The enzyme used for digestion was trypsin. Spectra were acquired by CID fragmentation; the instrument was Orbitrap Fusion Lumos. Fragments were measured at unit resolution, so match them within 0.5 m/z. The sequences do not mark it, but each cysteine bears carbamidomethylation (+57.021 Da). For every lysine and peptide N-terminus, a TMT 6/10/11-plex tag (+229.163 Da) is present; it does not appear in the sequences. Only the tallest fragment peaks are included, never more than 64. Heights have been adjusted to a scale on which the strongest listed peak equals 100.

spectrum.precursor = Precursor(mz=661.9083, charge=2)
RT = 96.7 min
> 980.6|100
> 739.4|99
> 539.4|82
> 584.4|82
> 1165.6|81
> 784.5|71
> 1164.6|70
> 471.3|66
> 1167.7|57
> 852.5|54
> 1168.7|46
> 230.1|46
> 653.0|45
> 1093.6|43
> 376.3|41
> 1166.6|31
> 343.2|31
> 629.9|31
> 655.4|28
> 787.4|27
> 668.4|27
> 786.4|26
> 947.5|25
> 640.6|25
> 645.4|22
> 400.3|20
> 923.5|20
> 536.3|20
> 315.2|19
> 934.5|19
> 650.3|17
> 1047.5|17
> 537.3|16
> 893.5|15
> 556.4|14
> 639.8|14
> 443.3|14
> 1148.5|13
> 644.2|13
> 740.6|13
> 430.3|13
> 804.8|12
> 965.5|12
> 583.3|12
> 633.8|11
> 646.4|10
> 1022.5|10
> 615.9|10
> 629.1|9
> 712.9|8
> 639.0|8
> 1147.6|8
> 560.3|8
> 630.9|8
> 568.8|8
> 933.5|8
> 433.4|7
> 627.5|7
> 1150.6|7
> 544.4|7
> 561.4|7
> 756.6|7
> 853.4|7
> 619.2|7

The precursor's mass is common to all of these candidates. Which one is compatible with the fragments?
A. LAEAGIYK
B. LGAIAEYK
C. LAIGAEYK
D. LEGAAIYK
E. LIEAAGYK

B, sequence LGAIAEYK.

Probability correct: 0.99
Peak identities:
ion	m/z
a1	315.2
b1	343.2
y1	376.3
b2	400.3
a3	443.3
b3	471.3
y2	539.4
a4	556.4
b4	584.4
a5	627.5
y3-18	650.3
precursor-18^2	653.0
b5	655.4
y3	668.4
y4	739.4
y4 M+1	740.6
a6	756.6
b6	784.5
y5	852.5
y5 M+1	853.4
y6	923.5
b7	947.5
y7	980.6